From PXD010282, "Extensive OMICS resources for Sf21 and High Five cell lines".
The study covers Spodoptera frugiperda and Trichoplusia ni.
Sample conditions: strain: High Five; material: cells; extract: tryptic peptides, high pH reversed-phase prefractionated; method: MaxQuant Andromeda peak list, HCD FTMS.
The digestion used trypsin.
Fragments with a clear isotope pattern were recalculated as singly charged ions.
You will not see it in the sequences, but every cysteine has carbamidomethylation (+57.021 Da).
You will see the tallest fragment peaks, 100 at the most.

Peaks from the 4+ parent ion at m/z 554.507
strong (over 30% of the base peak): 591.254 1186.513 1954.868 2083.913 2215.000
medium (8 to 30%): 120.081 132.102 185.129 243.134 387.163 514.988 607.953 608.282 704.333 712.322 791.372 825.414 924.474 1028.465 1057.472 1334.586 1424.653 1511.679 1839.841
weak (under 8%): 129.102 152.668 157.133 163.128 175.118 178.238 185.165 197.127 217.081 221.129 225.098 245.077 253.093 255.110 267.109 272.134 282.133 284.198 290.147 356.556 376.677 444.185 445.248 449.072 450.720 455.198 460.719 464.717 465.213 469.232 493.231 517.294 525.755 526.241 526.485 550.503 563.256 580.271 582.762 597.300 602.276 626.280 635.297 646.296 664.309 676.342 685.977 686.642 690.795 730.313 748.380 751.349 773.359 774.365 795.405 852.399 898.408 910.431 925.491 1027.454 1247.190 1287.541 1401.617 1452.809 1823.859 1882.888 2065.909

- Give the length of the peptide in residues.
  Number of residues: 19.

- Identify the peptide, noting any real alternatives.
  #1 DRN(deam)GFISHEEFSGPKHDEL [near certain, 99%]

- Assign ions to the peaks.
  {"Imm-F": 120.081, "y1": 132.102, "int(DE-CO)": 217.081, "int(SH)": 225.098, "y2-H2O": 243.134, "int(DE)": 245.077, "int(HD)": 253.093, "b2-NH3": 255.110, "int(HE)": 267.109, "b2": 272.134, "b3": 387.163, "b4": 444.185, "b8 2+": 464.717, "a5": 563.256, "b5": 591.254, "y11-H2O 2+": 635.297, "a6": 676.342, "b6": 704.333, "b13-H2O 2+": 730.313, "b7-H2O": 773.359, "b7": 791.372, "y7": 795.405, "b9": 1057.472, "b10": 1186.513, "y12": 1424.653, "y13": 1511.679, "b16": 1839.841, "b17": 1954.868, "b18-H2O": 2065.909, "b18": 2083.913, "p": 2215.000}

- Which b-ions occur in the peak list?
  b2, b3, b4, b5, b6, b7, b8, b9, b10, b16, b17 and b18.

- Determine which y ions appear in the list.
  y1, y7, y12 and y13.

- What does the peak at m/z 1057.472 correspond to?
  m/z 1057.472, ion b9, the first 9 residues (DRNGFISHE), charge 1+.

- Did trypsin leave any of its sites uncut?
  2, namely after R2 and K15.